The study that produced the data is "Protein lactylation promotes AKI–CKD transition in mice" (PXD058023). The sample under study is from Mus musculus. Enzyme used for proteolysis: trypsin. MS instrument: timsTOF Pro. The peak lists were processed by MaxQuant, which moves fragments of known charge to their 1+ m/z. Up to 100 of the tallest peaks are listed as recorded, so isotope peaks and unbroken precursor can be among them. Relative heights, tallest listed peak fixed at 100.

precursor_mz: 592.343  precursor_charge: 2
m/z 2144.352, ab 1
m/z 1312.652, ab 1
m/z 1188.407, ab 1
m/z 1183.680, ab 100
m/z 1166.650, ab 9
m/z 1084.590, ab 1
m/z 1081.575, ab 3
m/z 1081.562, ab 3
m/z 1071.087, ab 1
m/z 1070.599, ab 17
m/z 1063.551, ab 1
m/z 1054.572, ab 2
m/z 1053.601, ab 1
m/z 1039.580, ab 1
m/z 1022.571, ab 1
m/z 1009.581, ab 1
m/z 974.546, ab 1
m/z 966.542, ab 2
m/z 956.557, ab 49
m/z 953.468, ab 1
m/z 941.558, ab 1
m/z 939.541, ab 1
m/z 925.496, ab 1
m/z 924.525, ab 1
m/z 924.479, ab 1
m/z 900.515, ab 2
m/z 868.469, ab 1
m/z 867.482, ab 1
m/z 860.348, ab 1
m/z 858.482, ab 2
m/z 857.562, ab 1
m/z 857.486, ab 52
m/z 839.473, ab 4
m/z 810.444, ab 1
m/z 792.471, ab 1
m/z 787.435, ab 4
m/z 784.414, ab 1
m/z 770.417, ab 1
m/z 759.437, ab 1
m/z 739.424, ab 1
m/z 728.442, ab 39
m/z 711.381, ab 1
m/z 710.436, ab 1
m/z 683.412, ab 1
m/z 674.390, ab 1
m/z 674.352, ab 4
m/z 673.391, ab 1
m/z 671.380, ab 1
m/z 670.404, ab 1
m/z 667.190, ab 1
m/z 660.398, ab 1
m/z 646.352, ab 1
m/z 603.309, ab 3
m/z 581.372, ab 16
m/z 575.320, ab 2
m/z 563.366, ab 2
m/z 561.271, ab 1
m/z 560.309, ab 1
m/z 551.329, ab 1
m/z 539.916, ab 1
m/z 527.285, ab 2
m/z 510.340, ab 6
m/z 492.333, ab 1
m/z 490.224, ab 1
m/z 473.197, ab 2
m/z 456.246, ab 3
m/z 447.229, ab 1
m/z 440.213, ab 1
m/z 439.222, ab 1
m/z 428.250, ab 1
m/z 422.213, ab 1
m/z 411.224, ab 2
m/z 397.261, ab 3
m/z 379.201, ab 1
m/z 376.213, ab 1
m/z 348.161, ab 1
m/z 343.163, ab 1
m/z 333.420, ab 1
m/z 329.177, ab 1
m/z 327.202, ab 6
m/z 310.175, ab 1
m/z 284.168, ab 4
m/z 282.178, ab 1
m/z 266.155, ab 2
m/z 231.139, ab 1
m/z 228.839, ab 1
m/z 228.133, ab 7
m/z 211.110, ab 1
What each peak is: p at 1183.680, y(7) at 857.486, y(8) at 956.557, y(6) at 728.442, y(9) at 1070.599, y(5) at 581.372, b(2) at 228.133, y(4) at 510.340, b(3) at 327.202, b(6) at 674.352, b(7) at 787.435, y(2) at 284.168, y(7)-H2O at 839.473, b(4) at 456.246, y(3) at 397.261, b(5) at 603.309, b(8) at 900.515, y(9)-NH3++ at 527.285, a(5) at 575.320, y(7) M+1 at 858.482, b(4)-NH3 at 439.222, b(7)-NH3 at 770.417, b(3)-NH3 at 310.175, a(7) at 759.437, a(4) at 428.250, b(2)-NH3 at 211.110, a(6) at 646.352, int NVE at 343.163, y(8)-NH3 at 939.541
Assignment: LNVEFALIHK [99%]
Modifications: none
Formula: C56H90N14O14
Theoretical neutral mass: 1182.6761 Da
Backbone bonds with an ion: 8 of 9
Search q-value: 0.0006
Protein match: Ribose-phosphate pyrophosphokinase 2 (Prps2, Q9CS42)
Location: 185-194
Organism: Mus musculus
Observed mass: 1182.671 Da
Residues whose order the peaks leave open: H9-K10